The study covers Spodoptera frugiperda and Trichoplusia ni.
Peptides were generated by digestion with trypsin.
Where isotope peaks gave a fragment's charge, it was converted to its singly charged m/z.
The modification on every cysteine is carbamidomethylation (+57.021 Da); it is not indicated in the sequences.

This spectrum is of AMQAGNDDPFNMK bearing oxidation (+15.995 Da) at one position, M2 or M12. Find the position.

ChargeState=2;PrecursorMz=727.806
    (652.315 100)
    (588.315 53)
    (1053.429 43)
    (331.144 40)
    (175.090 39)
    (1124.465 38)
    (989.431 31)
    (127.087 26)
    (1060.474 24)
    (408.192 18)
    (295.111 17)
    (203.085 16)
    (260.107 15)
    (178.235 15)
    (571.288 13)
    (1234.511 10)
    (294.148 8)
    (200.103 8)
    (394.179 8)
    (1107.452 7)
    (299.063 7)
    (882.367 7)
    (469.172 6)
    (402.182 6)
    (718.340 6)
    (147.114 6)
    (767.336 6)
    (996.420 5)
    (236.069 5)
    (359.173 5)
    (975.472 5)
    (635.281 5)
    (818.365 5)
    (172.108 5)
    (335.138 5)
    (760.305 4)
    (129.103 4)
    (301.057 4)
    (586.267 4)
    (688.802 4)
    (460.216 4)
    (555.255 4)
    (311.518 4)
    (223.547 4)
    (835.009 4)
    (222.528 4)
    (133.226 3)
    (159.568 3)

M12 bears the modification, and the peptide is AMQAGNDDPFNM[+15.9949]K. Take b3 at 331.144, y5 at 652.315 and y9 at 1053.429: this evidence fits M12 and not M2.

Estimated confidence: 99%
Labelled peaks: y1-H2O at 129.10, y1 at 147.11, int(QA-CO) at 172.11, a2 at 175.09, int(QA) at 200.10, b2 at 203.09, int(MQ) at 260.11, y2 at 294.15, b3 at 331.14, int(PFN) at 359.17, b4 at 402.18, y3 at 408.19, y4 at 555.26, y5-CH4SO at 588.32, y5-NH3 at 635.28, y5 at 652.32, y6 at 767.34, y7-CH4SO at 818.37, y7 at 882.37, y9-CH4SO at 989.43, y8 at 996.42, y9 at 1053.43, y10-CH4SO at 1060.47, y10-NH3 at 1107.45, y10 at 1124.47, y11-H2O at 1234.51